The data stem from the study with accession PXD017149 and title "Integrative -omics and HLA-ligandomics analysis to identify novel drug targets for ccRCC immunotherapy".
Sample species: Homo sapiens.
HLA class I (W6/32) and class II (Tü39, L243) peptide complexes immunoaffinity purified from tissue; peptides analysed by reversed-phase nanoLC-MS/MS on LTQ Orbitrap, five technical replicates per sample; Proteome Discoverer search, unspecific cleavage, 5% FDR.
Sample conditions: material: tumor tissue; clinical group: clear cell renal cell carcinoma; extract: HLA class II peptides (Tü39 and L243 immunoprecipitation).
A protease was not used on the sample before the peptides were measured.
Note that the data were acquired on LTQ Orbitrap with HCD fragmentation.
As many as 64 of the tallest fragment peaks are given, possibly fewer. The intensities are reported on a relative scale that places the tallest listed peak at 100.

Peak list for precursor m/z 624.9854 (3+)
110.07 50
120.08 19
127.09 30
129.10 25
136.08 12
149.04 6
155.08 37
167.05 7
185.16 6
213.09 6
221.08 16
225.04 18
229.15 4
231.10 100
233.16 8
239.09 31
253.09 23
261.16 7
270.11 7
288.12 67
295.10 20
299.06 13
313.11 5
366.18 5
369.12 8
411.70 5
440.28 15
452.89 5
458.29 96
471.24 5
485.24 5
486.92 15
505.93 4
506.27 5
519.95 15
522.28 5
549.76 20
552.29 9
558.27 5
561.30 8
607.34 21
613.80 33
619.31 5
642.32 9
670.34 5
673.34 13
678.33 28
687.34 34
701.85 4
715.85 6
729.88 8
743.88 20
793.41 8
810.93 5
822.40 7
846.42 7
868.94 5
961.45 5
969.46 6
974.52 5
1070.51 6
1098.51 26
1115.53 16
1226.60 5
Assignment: HDIRWNFEKFLVGPD (confidence 99%)
Modified residues: none | Formula: C88H125N23O23 | Precursor error: +1.3 ppm | Explained intensity: 56% | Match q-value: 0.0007 | Precursor neutral mass: 1871.934 Da
What each peak is: {"231.10": "y2", "288.12": "y3", "810.93": "y13++", "253.09": "b2", "366.18": "b3", "522.28": "b4", "822.40": "b6", "411.70": "b6++", "969.46": "b7", "485.24": "b7++", "1098.51": "b8", "549.76": "b8++", "1226.60": "b9", "613.80": "b9++", "687.34": "b10++", "743.88": "b11++", "793.41": "b12++", "213.09": "y2-H2O", "270.11": "y3-H2O", "678.33": "b10-H2O++", "1070.51": "a8", "619.31": "parent-NH3+++", "127.09": "internal-GP-CO", "155.08": "internal-GP", "233.16": "internal-FL-CO", "261.16": "internal-FL", "110.07": "imm H", "120.08": "imm F"}